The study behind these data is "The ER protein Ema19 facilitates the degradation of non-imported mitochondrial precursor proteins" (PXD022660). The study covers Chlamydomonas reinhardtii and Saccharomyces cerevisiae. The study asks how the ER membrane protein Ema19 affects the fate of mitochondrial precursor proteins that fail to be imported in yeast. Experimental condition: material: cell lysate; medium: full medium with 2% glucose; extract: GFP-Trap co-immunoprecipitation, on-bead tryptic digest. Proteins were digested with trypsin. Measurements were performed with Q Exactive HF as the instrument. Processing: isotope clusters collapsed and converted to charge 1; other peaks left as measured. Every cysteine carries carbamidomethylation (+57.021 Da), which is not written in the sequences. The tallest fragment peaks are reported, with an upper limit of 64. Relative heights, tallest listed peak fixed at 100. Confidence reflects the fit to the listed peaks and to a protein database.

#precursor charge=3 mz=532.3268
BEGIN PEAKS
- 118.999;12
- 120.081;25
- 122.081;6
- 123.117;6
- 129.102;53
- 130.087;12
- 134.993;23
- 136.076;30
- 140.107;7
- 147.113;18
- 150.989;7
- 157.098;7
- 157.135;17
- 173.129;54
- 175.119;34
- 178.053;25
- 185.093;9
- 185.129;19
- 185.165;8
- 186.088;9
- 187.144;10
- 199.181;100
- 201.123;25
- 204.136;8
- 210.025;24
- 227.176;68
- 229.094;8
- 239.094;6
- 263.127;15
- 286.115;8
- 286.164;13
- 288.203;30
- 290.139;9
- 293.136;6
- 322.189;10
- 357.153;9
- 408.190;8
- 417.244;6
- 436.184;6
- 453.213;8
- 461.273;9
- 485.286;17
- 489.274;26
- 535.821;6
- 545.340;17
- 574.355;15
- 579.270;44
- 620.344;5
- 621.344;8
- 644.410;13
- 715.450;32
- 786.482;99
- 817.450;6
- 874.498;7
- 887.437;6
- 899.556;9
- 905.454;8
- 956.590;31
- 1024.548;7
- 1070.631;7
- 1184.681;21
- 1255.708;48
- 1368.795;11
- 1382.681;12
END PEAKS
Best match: ILIANNGIAAVKEIR
Confidence: high
Modifications: none
Molecular formula: C71H127N21O20
Precursor error: +1.2 ppm
Explained intensity: 49%
Backbone bonds with an ion: 12 of 14
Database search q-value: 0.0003
From protein: Acetyl-CoA carboxylase (ACC1, Q00955)
Position in protein: 62-76
Species: Saccharomyces cerevisiae
Order taken from the database: G7-I8
Ions assigned: 157.135 int(IA-CO), 175.119 y1, 185.129 int(IA), 186.088 int(AN), 199.181 a2, 227.176 b2, 229.094 int(NN), 286.115 int(NNG), 288.203 y2, 357.153 int(ANNG), 417.244 y3, 535.821 y10++, 545.340 y4, 644.410 y5, 715.450 y6, 786.482 y7, 956.590 y9, 1070.631 y10, 1184.681 y11, 1255.708 y12, 1368.795 y13